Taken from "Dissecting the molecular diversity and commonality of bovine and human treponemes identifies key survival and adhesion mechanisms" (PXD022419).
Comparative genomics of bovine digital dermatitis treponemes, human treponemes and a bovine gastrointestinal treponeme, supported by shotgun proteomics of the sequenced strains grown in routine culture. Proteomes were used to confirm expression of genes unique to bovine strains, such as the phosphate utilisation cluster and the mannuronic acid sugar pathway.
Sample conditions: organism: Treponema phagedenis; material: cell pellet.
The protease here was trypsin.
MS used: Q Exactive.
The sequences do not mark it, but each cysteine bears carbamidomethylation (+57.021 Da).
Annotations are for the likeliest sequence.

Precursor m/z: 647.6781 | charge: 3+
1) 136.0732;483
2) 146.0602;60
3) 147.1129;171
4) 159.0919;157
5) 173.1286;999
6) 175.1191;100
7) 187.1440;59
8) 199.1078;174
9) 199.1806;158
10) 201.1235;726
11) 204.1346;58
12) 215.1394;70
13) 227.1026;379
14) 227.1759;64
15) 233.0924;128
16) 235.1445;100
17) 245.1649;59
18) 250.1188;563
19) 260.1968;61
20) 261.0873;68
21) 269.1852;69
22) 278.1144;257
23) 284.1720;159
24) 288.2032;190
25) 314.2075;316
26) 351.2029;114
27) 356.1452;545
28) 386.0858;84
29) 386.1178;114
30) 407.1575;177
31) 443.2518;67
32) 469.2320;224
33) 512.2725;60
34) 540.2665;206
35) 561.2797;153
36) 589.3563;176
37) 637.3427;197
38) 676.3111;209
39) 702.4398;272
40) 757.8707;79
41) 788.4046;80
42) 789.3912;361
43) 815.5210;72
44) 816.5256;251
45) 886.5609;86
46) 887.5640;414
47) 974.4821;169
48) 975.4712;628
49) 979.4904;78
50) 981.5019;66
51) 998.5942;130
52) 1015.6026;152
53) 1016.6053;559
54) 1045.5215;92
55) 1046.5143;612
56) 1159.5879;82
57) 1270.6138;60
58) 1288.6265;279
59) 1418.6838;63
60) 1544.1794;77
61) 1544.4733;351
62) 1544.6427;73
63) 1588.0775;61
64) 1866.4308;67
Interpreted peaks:
* 136.07 = imm(Y)
* 147.11 = y1
* 159.09 = imm(W)
* 173.13 = a2
* 199.11 = int(PE-CO)
* 199.18 = int(LL-CO)
* 201.12 = b2
* 227.10 = int(PE)
* 227.18 = int(LL)
* 250.12 = int(NY-CO)
* 278.11 = int(NY)
* 284.17 = y2
* 314.21 = b3
* 356.15 = int(PEE)
* 469.23 = int(LPEE)
* 540.27 = int(PEELA)
* 561.28 = y4
* 676.31 = y5
* 757.87 = y12++
* 789.39 = y6
* 975.47 = y7
* 1046.51 = y8
* 1159.59 = y9
* 1270.61 = y10-H2O
* 1288.63 = y10
Top candidate: SLLLPEELAWLN[Deamidated]NYHK 98%
Formula: C91H137N21O26
Precursor mass error: +4.2 ppm
Matched intensity: 61%
Bonds covered: 12 of 15
Precursor neutral mass: 1940.012 Da
Order not fixed by the main ion series: S1-L2, P5-E6, N13-Y14